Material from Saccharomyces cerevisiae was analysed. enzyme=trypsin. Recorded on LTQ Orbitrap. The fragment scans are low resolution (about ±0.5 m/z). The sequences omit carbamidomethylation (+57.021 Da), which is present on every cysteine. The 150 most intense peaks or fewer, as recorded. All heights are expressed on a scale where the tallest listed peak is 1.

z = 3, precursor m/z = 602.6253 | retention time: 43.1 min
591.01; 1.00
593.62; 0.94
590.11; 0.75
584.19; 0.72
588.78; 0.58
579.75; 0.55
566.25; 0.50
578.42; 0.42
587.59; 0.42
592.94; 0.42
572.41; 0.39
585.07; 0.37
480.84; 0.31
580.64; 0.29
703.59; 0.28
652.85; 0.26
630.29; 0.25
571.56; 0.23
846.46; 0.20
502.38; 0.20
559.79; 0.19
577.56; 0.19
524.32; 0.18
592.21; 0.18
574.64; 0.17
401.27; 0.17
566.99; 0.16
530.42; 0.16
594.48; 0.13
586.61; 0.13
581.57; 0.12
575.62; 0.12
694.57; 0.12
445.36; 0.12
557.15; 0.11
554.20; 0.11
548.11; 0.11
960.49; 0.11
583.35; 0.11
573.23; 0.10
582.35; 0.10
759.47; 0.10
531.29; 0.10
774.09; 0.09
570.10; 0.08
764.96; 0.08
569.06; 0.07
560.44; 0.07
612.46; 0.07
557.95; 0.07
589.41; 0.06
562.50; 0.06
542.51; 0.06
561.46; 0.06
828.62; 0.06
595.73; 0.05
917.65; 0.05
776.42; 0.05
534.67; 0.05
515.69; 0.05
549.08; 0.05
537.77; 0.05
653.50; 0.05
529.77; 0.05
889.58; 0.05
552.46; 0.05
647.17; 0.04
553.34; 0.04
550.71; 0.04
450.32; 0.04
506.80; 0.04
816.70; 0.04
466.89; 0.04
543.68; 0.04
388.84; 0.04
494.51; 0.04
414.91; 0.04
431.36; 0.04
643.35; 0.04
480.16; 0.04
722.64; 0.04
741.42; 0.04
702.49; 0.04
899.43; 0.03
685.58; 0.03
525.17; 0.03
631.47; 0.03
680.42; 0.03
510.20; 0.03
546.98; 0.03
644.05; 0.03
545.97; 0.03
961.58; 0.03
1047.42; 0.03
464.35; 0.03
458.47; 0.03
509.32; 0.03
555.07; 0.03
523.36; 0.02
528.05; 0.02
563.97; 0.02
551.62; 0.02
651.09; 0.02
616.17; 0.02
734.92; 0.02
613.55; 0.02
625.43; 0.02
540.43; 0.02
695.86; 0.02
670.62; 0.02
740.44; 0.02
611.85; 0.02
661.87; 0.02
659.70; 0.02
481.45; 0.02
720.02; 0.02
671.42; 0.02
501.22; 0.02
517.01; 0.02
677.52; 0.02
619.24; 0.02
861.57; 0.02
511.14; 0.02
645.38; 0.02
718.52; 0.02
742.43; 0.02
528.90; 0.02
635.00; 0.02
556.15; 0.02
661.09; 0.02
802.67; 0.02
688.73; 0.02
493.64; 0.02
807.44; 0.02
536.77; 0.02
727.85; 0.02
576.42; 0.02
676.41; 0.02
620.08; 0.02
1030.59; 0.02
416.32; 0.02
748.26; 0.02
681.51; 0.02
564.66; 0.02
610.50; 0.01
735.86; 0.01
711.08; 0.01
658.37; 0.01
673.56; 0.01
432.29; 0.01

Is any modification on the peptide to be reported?
No.

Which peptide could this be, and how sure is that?
- VCHHIELASEQTPER - 0.99

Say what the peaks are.
401.27 [y3]; 502.38 [y4]; 630.29 [y5]; 759.47 [y6]; 846.46 [y7]; 774.09 [y13²⁺]; 776.42 [b6]; 889.58 [b7]; 445.36 [b7²⁺]; 960.49 [b8]; 480.84 [b8²⁺]; 524.32 [b9²⁺]; 588.78 [b10²⁺]; 652.85 [b11²⁺]; 703.59 [b12²⁺]; 694.57 [b12-H2O²⁺]; 631.47 [y5+i]; 961.58 [b8+i]

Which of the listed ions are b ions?
b6, b7, b8, b9, b10, b11 and b12.

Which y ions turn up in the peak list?
y3, y4, y5, y6, y7 and y13.

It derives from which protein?
Glutamate decarboxylase (GAD1, Q04792), residues 528 to 542.